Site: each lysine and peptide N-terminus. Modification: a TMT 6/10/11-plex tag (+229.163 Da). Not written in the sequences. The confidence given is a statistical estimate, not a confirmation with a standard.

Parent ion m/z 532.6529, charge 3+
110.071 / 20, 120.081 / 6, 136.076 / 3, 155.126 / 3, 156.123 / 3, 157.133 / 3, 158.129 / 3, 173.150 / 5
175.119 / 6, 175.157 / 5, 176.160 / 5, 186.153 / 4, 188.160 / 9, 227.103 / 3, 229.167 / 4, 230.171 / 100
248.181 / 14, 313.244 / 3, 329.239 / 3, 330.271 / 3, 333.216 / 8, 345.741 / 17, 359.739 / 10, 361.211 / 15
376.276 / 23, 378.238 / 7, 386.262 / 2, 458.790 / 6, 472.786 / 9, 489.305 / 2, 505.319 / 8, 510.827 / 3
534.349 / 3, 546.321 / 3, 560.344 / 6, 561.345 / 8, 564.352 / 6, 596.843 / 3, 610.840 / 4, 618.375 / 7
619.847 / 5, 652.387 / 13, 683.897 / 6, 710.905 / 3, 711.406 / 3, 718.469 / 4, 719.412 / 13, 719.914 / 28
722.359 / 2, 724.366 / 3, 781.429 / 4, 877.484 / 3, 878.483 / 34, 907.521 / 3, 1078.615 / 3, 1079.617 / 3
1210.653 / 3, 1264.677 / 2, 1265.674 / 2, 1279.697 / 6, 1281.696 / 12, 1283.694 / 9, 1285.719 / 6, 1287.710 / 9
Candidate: MKPEFEK
Posterior probability: 0.99
Runners-up: nothing close
Modifications: only the fixed ones
Molecular formula: C65[13C]12H125N12[15N]3O18S
Calculated monoisotopic mass: 1594.9361 Da
Intensity explained: 47%
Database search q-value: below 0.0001
From protein: Protein disulfide-isomerase A5 (PDIA5, Q14554)
Identified fragments: [(120.081, "immonium F"), (230.171, "whole tag"), (333.216, "a1"), (359.739, "b2(2+)"), (361.211, "b1"), (376.276, "y1"), (472.786, "b4(2+)"), (505.319, "y2"), (546.321, "b5(2+)"), (610.840, "b6(2+)"), (618.375, "y6(2+)"), (652.387, "y3"), (718.469, "b2"), (781.429, "y4"), (878.483, "y5")]

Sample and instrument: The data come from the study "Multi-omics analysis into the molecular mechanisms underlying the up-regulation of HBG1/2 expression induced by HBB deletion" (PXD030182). Sampled organism(s): Homo sapiens. FASP trypsin digestion, 6-plex TMT labelling, HPLC peptide fractionation, TiO2 phosphopeptide enrichment; nano-LC (EASY-nLC 1000) C18 gradient with formic acid/acetonitrile, Orbitrap Exploris 480, DDA top-15 HCD. The enzyme used for digestion was trypsin. Acquired with HCD fragmentation.